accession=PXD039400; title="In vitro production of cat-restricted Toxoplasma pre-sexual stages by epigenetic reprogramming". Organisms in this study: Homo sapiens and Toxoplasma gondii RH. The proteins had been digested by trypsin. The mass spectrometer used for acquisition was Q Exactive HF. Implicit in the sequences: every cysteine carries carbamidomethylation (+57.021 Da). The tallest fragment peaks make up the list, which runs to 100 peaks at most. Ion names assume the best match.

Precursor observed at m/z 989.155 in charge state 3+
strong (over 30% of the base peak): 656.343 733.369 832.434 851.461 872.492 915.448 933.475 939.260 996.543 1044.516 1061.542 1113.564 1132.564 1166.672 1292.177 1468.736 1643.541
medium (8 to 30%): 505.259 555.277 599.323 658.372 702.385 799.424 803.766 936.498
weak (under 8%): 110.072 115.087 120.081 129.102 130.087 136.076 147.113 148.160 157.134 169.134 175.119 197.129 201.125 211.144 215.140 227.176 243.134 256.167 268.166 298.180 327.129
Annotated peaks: y1 +R = 175.119, y4 +LCG = 505.259, y6 +DI = 733.369, y7 +V = 832.434, y8 +T = 933.475, y9 +Q = 1061.542, y10 +A = 1132.564, b2 +SL = 201.125, b6 = 702.385, y9-NH3 = 1044.516
Peptide call: SLM(ox)LQIIETVESGAEDTAQTVDILCGR
Estimated confidence: 90%
Mods: oxidation on M3; Chemical formula: C123H209N33O47S2; Theoretical neutral mass: 2964.4420 Da; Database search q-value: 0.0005; Order not fixed by the main ion series: S1-L2, M3-I6, I7-T17, D22-I23, L24-G26